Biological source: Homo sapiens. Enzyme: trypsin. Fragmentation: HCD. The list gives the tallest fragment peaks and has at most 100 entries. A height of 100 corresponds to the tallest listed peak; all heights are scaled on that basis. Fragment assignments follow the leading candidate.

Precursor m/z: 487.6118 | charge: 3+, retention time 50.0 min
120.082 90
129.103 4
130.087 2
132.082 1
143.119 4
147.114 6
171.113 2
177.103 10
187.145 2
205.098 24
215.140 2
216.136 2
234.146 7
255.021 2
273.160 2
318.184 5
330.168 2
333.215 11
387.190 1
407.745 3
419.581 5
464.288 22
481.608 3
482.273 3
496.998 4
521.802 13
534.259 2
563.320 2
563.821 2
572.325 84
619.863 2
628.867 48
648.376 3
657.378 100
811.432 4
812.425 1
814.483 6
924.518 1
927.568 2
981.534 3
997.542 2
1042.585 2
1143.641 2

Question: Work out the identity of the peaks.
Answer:
- y1, 147.114
- y2, 234.146
- y3, 333.215
- y7, 814.483
- y7++, 407.745
- y8, 927.568
- y8++, 464.288
- y9++, 521.802
- y10, 1143.641
- y10++, 572.325
- y11++, 628.867
- y11+++, 419.581
- y12++, 657.378
- b2, 205.098
- b3, 318.184
- b5, 534.259
- y1-H2O, 129.103
- y1-NH3, 130.087
- y2-H2O, 216.136
- y10-H2O++, 563.320
- y11-H2O++, 619.863
- y12-H2O++, 648.376
- a2, 177.103
- p-H2O+++, 481.608
- int. GI-CO, 143.119
- int. GI, 171.113
- int. IT-CO, 187.145
- int. IT, 215.140
- int. ITD, 330.168
- int. GITD, 387.190
- int. DLPR, 482.273
- F immonium, 120.082
- y10-H2O++ isotope, 563.821

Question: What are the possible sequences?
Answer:
#1 FGITDLPRIDVSK (confident)